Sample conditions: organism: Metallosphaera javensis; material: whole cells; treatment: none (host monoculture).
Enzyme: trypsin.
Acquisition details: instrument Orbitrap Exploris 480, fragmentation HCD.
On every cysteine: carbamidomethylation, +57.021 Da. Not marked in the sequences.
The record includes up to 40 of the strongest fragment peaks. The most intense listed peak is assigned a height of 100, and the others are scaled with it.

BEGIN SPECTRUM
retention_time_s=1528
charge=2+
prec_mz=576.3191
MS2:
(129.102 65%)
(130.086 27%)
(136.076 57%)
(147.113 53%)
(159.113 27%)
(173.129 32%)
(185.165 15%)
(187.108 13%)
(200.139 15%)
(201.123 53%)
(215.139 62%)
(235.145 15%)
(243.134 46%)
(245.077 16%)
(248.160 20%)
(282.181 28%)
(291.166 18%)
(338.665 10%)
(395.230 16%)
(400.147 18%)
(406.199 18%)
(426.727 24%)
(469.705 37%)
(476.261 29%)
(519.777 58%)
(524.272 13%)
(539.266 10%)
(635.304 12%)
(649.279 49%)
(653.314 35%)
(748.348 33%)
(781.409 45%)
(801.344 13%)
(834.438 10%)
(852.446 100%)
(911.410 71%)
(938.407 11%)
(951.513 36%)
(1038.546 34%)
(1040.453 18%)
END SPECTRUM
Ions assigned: 147.113 is y_1, 248.160 is y_2, 395.230 is y_3, 524.272 is y_4, 653.314 is y_5, 781.409 is y_6, 852.446 is y_7, 426.727 is y_7++, 951.513 is y_8, 476.261 is y_8++, 1038.546 is y_9, 519.777 is y_9++, 201.123 is b_2, 129.102 is y_1-H2O, 130.086 is y_1-NH3, 635.304 is y_5-H2O, 834.438 is y_7-H2O, 282.181 is b_3-H2O, 173.129 is a_2, 159.113 is SV-CO internal, 187.108 is SV internal, 200.139 is AK internal
Rank 1: LSVAKEEFTK
Assignment confidence: 99%
PTMs: none; Formula: C52H86N12O17; Matched intensity: 59%; Residues the ladder does not order: none